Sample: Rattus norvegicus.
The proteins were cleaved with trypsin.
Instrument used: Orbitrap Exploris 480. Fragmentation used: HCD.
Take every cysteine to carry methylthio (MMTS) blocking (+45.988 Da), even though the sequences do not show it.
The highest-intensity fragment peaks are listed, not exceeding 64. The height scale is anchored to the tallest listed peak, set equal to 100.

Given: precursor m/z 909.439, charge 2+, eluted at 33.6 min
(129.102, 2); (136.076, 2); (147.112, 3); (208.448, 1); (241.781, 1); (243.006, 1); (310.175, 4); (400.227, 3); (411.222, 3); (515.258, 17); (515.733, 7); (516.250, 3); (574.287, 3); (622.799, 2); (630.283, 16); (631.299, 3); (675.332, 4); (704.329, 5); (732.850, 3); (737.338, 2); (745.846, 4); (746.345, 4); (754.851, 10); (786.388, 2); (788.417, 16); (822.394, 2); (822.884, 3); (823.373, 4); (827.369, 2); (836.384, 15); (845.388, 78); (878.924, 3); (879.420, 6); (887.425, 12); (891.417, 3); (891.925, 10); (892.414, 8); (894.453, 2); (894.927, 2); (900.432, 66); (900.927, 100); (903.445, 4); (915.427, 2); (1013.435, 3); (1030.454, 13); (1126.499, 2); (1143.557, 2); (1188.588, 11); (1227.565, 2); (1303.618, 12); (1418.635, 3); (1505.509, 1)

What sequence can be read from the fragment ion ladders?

At charge 2+, a precursor m/z of 909.439 gives a neutral mass of 1816.863 Da.

y ladder, starting at 19.018 for water plus a proton, read from the C-terminus:
y1 147.112: +128.094 = K
y2 310.175: +163.063 = Y
y3 411.222: +101.047 = T
y4 574.287: +163.065 = Y
y5 675.332: +101.045 = T
y6 788.417: +113.085 = L/I
y7 903.445: +115.028 = D
y9 1188.588: +285.143 = perhaps E + R, or V + W (order unknown)
y10 1303.618: +115.030 = D
y11 1418.635: +115.017 = D
Subtract the last y ion from the whole peptide (MH+): 399.24 = an unassigned stretch

The b ions, taken from the N-terminus, build up from a proton (1.007):
b 400.227: +399.220 = an unassigned stretch
b 515.258: +115.031 = D
b 630.283: +115.025 = D
b 786.388: +156.105 = R
b 915.427: +129.039 = E
b 1030.454: +115.027 = D

Combined: <gap 399.220>DDREDLTYTYK. These steps give only the mass of each gap. I and L are not distinguished.

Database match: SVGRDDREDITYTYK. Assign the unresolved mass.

- SVGR: calculated 399.223, observed 399.220
Whole peptide: calculated 1816.859 Da, measured 1816.863.

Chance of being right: 99%
What each peak is: {"129.10": "y1-H2O", "136.08": "immonium Y", "147.11": "y1", "310.18": "y2", "400.23": "b4", "411.22": "y3", "515.26": "b5", "515.73": "b9^2", "574.29": "y4", "622.80": "b11^2", "630.28": "b6", "675.33": "y5", "704.33": "b12^2", "745.85": "b13-H2O^2", "746.35": "b13-NH3^2", "754.85": "b13^2", "786.39": "b7", "788.42": "y6", "827.37": "b14-H2O^2", "836.38": "b14^2", "900.43": "precursor-H2O^2", "900.93": "precursor-NH3^2", "903.45": "y7", "915.43": "b8", "1013.44": "b9-NH3", "1030.45": "b9", "1126.50": "b10-NH3", "1188.59": "y9", "1227.57": "b11-NH3", "1303.62": "y10", "1418.64": "y11"}